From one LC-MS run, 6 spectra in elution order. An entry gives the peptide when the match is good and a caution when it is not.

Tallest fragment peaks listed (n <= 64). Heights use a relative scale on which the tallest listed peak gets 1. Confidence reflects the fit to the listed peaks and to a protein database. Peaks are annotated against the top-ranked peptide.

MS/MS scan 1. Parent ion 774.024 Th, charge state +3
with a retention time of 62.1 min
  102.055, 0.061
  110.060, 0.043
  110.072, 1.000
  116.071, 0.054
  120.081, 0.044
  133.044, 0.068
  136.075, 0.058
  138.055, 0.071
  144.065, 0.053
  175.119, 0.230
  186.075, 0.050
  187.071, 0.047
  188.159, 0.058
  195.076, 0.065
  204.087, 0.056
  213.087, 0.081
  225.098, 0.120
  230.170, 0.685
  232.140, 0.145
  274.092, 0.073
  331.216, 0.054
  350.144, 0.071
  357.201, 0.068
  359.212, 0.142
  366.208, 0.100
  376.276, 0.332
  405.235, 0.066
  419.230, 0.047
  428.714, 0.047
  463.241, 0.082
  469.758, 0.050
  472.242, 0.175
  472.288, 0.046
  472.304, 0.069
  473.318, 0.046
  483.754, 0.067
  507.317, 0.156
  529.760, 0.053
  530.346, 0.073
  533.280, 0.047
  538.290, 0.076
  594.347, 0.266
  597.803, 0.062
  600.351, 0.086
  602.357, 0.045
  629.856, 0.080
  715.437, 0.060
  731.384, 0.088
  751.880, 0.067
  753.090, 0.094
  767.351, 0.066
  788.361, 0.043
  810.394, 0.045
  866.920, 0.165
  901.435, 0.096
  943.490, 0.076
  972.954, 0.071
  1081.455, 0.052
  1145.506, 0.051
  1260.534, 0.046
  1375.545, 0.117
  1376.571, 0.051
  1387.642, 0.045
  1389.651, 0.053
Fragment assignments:
- y1+, 376.276
- y2+, 507.317
- y3+, 594.347
- y4++, 366.208
- y6+, 943.490
- y6++, 472.242
- y7++, 529.760
- b1+, 359.212
- b2+, 472.304
- b3+, 600.351
- b6+, 901.435
- b8+, 1145.506
- b9+, 1260.534
- b10+, 1375.545
- y4-H2O++, 357.201
- y6-H2O++, 463.241
- a1+, 331.216
- p-H2O+++, 767.351
- internal-GE, 187.071
- internal-DP, 213.087
- internal-HS, 225.098
- internal-PDH, 350.144
- imm(E), 102.055
- imm(H), 110.072
- whole tag, 230.170
Putative IDs:
#1 (tmt)-ELQGEDEDDDPDHSMK(tmt) via the M+2 peak, 99%
Share of listed intensity explained: 61%; Cleavages seen: 11 of 15; Taxon: Canis lupus

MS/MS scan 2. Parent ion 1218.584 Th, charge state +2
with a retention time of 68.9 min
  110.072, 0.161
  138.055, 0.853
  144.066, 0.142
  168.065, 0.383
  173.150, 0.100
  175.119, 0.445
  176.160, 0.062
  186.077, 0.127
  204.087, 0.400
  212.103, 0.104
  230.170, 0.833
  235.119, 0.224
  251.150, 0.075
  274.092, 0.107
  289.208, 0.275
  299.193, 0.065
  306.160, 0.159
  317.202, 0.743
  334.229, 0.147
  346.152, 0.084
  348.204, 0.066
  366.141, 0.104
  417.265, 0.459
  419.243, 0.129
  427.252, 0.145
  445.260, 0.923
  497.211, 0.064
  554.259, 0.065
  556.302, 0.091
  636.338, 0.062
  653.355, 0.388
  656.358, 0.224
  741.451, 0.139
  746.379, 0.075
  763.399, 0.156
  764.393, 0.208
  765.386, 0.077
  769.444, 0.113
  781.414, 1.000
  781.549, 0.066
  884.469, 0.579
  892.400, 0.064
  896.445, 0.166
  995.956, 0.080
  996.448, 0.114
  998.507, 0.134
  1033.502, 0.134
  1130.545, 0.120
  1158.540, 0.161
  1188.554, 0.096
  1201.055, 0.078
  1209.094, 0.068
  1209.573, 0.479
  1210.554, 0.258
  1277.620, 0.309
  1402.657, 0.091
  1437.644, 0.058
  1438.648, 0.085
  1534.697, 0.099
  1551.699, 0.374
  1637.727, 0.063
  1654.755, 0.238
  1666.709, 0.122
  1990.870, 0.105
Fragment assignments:
- y1+, 175.119
- y2+, 306.160
- y3+, 419.243
- y4+, 556.302
- y5+, 653.355
- y6+, 781.414
- y7+, 896.445
- y8+, 1033.502
- y10+, 1277.620
- y11+, 1437.644
- y12+, 1551.699
- y13+, 1666.709
- y16++, 995.956
- b1+, 317.202
- b2+, 445.260
- b4+, 656.358
- b5+, 769.444
- b6+, 884.469
- b7+, 998.507
- b8+, 1158.540
- b10+, 1402.657
- b12+, 1654.755
- y5-NH3+, 636.338
- y6-NH3+, 764.393
- b2-H2O+, 427.252
- b12-NH3+, 1637.727
- a1+, 289.208
- a2+, 417.265
- a5+, 741.451
- a8+, 1130.545
- p-NH3++, 1209.573
- internal-PN, 212.103
- internal-PH, 235.119
- internal-HL, 251.150
- internal-PHL, 348.204
- internal-PFHD, 497.211
- internal-PNLDN, 554.259
- imm(H), 110.072
- whole tag, 230.170
- y11+ isotope, 1438.648
Putative IDs:
#1 (tmt)-SQPNLDNC(cam)PFHDQPHLMR via the M+1 peak, 99%
Share of listed intensity explained: 73%; Cleavages seen: 15 of 17

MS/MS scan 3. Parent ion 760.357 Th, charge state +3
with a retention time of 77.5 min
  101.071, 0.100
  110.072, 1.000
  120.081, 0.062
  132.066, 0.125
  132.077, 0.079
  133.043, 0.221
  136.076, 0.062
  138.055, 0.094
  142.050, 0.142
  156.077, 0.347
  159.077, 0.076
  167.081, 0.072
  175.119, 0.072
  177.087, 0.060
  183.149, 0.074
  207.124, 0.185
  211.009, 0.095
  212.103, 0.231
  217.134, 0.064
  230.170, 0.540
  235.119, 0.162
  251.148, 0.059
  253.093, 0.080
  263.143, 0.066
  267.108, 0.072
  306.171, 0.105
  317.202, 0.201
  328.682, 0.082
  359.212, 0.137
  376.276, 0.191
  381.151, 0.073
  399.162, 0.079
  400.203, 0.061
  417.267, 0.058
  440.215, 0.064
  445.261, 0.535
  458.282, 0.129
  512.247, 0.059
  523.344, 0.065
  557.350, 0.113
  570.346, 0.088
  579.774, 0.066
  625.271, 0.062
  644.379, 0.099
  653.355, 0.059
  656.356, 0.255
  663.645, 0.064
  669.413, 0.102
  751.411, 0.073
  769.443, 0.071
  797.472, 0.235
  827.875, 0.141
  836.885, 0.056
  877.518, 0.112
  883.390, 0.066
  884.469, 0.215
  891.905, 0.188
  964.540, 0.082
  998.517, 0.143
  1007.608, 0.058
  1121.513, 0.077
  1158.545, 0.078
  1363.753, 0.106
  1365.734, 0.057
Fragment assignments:
- y2+, 263.143
- y3+, 400.203
- y9+, 1121.513
- b1+, 317.202
- b2+, 445.261
- b4+, 656.356
- b5+, 769.443
- b6+, 884.469
- b7+, 998.517
- b8+, 1158.545
- b12++, 827.875
- b13++, 891.905
- b13-NH3++, 883.390
- a2+, 417.267
- internal-HDQ, 381.151
- internal-PNLD, 440.215
- internal-PFHDQ, 625.271
- imm(Q), 101.071
- imm(H), 110.072
- imm(F), 120.081
- imm(C(cam)), 133.043
- whole tag, 230.170
Putative IDs:
#1 (tmt)-SQPNLDNC(cam)PFHDQPHLM, 99%
Share of listed intensity explained: 49%; Cleavages seen: 11 of 16; Specificity: one end was not made by the enzyme

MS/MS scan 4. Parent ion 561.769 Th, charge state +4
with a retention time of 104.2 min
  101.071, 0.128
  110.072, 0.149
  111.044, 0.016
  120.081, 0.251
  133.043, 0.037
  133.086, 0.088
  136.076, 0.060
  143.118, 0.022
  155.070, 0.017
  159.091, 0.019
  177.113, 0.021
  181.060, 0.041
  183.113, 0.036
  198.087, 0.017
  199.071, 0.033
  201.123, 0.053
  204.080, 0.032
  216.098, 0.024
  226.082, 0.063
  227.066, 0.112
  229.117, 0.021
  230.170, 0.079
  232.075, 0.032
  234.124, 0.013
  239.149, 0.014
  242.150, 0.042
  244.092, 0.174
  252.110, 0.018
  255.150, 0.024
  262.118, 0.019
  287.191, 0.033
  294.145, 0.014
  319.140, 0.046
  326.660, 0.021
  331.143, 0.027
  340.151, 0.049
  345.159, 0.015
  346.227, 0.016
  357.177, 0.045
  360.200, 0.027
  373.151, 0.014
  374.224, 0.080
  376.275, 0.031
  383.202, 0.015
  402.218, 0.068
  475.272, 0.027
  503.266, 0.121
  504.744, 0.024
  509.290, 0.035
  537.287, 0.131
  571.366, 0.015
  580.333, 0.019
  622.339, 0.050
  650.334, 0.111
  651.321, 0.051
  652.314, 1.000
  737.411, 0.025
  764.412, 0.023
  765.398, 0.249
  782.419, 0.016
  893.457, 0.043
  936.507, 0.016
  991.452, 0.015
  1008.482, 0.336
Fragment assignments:
- y2+, 319.140
- b1+, 287.191
- b2+, 402.218
- b3+, 503.266
- b4+, 650.334
- a2+, 374.224
- a3+, 475.272
- a4+, 622.339
- internal-C(cam)A-CO, 204.080
- internal-C(cam)A, 232.075
- internal-HN, 252.110
- internal-C(cam)AV, 331.143
- internal-IC(cam)A, 345.159
- imm(H), 110.072
- imm(F), 120.081
- imm(C(cam)), 133.043
- imm(Y), 136.076
- whole tag, 230.170
Putative IDs:
#1 (tmt)-GDTFIC(cam)AVMHEALHNHY, 30%

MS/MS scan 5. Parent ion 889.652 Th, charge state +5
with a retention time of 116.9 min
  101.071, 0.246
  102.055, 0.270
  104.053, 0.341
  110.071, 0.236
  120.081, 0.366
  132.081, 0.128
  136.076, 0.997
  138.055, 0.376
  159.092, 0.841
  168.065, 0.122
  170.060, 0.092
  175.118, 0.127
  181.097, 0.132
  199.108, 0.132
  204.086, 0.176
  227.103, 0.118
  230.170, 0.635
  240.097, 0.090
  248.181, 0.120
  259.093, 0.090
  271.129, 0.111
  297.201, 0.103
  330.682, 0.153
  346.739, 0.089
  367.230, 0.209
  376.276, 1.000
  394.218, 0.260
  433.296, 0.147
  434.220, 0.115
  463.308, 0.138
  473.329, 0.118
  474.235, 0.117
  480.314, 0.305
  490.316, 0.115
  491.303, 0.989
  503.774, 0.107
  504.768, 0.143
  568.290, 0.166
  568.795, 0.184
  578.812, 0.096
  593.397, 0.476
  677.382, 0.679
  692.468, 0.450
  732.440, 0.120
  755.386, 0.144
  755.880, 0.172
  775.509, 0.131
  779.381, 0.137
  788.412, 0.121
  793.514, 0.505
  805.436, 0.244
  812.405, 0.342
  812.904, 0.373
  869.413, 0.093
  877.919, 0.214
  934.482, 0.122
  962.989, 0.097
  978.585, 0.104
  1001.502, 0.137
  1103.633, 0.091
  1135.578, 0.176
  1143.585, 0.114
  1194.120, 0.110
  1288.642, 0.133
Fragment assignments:
- y1+, 376.276
- y2+, 491.303
- y3+, 677.382
- y4+, 805.436
- y5+, 934.482
- y17++, 1143.585
- y18++, 1194.120
- b1+, 367.230
- b2+, 480.314
- b3+, 593.397
- b3++, 297.201
- b4+, 692.468
- b4++, 346.739
- b5+, 793.514
- b12++, 755.386
- b13++, 812.405
- b14++, 877.919
- b16++, 962.989
- y3-NH3++, 330.682
- y4-NH3+, 788.412
- y4-H2O++, 394.218
- b5-H2O+, 775.509
- b14-NH3++, 869.413
- internal-TP-H2O, 181.097
- internal-TP, 199.108
- internal-EQ(deam), 259.093
- imm(Q), 101.071
- imm(E), 102.055
- imm(M), 104.053
- imm(H), 110.071
- imm(Y), 136.076
- imm(W), 159.092
- whole tag, 230.170
- b13++ isotope, 812.904
Putative IDs:
#1 (tmt)-HLIVTPSGC(cam)GEQ(deam)NMIGMTPTVIALHYLDQTEQWDK(tmt) via the M+2 peak, 65%
#2 (tmt)-HLIVTPSGC(cam)GEQN(deam)MIGMTPTVIALHYLDQTEQWDK(tmt) via the M+2 peak, 25%
Taxon: Canis lupus

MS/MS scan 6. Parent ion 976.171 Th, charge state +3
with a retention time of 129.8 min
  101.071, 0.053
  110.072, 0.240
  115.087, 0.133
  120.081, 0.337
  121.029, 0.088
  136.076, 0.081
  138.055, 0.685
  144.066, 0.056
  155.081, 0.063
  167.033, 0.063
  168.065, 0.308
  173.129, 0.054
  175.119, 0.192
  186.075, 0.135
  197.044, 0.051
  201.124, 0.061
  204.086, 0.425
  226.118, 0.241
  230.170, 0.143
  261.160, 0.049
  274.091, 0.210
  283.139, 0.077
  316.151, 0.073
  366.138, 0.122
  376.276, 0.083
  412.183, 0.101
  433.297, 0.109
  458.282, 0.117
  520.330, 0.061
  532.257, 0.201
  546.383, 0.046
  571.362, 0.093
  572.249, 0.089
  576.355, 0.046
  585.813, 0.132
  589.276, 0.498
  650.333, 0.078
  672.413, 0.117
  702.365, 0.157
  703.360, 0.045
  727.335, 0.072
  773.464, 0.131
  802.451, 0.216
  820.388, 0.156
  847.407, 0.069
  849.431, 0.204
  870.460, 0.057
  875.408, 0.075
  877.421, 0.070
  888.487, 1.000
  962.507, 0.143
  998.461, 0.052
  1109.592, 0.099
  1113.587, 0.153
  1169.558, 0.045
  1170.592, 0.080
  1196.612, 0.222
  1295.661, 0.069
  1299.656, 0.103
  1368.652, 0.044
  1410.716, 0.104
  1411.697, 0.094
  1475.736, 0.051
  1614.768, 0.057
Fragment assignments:
- y1+, 175.119
- y4+, 532.257
- y5+, 589.276
- y6+, 702.365
- y7+, 849.431
- y8+, 962.507
- y9+, 1109.592
- y10+, 1196.612
- y11+, 1295.661
- y12+, 1410.716
- b2+, 458.282
- b3+, 571.362
- b4+, 672.413
- b5+, 773.464
- b6+, 888.487
- y5-NH3+, 572.249
- y21-NH3++, 1169.558
- internal-GP, 155.081
- internal-SL-CO, 173.129
- internal-SL, 201.124
- internal-FL, 261.160
- internal-SLD, 316.151
- imm(Q), 101.071
- imm(F), 120.081
- whole tag, 230.170
Putative IDs:
#1 (tmt)-LDLTTDP(ox)QGESLDVSFLFLGPMER via the M+1 peak, 75%

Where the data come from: The origin of the sample is Canis lupus familiaris. The enzyme used for digestion was trypsin. What were the spectra measured on? Q Exactive Plus.